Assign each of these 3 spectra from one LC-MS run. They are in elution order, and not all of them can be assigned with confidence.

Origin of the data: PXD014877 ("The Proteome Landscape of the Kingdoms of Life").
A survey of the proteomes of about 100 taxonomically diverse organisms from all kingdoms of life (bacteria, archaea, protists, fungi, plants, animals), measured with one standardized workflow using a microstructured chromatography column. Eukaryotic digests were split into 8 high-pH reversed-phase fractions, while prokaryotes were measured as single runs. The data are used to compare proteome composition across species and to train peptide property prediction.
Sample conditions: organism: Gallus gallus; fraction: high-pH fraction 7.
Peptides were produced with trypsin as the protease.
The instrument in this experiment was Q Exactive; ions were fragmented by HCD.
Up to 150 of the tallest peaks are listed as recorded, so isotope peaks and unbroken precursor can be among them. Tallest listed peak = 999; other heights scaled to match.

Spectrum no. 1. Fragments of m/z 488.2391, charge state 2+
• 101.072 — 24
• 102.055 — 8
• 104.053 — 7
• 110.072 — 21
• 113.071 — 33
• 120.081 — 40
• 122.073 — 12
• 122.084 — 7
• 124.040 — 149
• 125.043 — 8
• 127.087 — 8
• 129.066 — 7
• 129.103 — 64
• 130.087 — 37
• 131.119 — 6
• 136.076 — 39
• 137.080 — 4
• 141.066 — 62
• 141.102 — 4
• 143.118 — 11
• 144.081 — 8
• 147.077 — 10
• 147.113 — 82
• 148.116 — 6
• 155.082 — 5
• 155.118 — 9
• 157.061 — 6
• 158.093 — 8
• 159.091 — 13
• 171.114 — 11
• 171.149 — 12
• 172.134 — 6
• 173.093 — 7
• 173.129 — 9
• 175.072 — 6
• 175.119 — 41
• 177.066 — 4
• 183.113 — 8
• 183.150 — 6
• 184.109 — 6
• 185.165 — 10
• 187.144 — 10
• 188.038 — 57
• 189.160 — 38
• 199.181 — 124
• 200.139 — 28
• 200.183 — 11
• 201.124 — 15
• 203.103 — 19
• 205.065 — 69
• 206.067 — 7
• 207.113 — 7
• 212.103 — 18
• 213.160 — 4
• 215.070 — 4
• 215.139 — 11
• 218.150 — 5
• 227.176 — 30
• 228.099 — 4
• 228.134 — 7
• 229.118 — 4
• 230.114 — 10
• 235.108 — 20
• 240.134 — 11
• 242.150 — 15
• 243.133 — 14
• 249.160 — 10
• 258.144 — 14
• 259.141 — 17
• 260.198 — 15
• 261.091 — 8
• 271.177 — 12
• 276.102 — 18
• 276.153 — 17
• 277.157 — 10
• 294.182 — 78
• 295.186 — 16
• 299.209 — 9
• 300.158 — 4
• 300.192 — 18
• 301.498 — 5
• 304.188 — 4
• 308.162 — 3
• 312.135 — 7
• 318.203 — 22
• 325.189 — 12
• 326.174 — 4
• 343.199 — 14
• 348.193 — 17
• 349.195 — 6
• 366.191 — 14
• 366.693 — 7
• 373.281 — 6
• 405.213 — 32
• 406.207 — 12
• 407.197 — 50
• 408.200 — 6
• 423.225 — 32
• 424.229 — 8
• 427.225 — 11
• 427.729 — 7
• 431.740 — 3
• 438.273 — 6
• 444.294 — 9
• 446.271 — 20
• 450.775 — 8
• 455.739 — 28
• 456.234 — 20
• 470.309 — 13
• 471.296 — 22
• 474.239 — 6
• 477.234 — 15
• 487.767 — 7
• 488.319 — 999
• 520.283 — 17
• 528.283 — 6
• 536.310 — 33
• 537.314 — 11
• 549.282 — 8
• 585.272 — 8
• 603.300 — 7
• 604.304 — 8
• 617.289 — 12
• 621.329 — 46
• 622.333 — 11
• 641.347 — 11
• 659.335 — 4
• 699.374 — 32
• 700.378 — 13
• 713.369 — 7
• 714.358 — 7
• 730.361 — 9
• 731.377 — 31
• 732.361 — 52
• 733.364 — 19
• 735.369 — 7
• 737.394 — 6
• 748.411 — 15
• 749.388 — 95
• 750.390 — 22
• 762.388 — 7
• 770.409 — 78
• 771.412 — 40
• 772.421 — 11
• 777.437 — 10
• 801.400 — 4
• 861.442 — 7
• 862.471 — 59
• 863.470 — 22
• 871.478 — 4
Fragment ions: E immonium at 102.055; M immonium at 104.053; F immonium at 120.081; y1-H2O at 129.103; y1-NH3 at 130.087; Y immonium at 136.076; Y immonium 13C at 137.080; b2-CH4SO at 141.066; y1 at 147.113; y1 13C at 148.116; b2 at 205.065; b2 13C at 206.067; b3-CH4SO at 212.103; b3 at 276.102; y2 at 294.182; y2 13C at 295.186; internal AYI at 348.193; internal AYI 13C at 349.195; y3-H2O at 405.213; y3 at 423.225; y3 13C at 424.229; precursor-CH4SO 2+ at 455.739; internal AYIE at 477.234; y4 at 536.310; y4 13C at 537.314; y5 at 699.374; y5 13C at 700.378; y6 at 770.409; y6 13C at 771.412; y6 13C2 at 772.421
Proposed sequence: GM[Oxidation]AYIEFK with an M+1 precursor (very strong, 99%)
Formula: C45H67N9O13S
Organism: Gallus gallus

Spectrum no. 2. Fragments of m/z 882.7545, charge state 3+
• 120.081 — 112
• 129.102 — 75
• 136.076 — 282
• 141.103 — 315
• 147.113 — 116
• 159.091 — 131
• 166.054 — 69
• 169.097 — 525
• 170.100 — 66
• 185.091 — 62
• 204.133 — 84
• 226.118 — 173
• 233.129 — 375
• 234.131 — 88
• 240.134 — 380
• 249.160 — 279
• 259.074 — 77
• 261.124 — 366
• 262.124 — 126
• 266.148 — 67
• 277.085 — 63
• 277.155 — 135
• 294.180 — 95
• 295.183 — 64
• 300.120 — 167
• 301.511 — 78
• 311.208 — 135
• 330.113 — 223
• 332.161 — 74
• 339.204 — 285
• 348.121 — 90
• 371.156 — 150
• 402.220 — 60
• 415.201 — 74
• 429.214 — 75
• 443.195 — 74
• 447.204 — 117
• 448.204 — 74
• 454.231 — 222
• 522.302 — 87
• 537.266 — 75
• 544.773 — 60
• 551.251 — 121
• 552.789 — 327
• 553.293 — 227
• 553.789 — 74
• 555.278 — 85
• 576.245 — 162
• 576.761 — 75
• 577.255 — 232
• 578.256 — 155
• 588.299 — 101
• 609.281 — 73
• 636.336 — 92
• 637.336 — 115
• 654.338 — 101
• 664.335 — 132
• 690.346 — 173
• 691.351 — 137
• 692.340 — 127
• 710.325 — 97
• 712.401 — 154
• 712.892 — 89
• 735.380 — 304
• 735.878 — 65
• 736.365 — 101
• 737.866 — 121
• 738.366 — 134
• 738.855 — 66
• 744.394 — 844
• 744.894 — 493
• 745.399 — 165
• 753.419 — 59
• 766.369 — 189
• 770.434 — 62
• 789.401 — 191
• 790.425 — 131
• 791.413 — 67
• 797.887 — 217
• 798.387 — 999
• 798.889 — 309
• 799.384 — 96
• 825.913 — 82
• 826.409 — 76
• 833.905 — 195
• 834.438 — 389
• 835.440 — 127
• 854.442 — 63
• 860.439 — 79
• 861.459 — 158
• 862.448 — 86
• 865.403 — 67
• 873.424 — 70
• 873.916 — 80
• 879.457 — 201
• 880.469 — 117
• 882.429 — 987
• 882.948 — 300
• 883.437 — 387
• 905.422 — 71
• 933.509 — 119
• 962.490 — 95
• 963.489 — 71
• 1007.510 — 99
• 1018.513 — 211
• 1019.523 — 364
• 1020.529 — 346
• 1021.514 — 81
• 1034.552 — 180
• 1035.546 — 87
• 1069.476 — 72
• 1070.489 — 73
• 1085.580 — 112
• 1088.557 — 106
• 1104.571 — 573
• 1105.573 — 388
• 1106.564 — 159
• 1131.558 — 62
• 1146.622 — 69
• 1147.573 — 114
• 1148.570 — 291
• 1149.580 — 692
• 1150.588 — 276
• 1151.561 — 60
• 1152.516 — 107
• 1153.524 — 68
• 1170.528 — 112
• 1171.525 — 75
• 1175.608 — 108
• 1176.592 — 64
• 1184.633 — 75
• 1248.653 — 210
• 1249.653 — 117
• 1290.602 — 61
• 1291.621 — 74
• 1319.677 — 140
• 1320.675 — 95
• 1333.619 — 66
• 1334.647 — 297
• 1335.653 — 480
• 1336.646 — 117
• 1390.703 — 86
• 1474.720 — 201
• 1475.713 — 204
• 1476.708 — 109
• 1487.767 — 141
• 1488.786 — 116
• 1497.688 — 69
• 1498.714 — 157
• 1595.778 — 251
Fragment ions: -
Proposed sequence: not identified

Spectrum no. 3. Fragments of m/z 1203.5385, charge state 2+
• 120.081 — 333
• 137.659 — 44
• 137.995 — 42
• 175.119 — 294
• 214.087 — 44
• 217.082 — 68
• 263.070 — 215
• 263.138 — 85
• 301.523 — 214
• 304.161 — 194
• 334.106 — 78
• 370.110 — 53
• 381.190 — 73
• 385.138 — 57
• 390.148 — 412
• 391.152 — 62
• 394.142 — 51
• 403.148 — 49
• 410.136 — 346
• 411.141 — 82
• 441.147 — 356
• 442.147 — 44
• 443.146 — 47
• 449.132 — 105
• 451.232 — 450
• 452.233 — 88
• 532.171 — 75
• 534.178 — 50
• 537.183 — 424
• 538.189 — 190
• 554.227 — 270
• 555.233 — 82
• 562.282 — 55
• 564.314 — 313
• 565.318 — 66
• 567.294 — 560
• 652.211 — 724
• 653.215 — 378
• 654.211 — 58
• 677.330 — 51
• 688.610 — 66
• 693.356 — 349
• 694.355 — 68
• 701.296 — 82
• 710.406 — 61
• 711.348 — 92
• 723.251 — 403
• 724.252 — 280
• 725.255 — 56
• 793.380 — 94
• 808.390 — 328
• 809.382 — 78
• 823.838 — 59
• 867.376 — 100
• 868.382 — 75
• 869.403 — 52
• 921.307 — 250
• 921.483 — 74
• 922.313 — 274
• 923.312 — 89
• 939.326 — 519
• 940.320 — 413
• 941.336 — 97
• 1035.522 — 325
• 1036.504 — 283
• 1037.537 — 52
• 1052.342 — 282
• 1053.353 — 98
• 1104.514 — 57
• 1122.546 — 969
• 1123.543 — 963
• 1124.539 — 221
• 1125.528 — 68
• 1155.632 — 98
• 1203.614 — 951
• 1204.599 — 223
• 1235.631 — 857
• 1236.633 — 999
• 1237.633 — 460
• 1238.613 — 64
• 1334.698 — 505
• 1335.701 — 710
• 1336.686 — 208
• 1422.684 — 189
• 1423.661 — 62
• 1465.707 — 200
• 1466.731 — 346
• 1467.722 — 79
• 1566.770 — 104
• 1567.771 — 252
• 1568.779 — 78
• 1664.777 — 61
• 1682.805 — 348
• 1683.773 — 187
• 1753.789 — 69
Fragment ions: -
Proposed sequence: unknown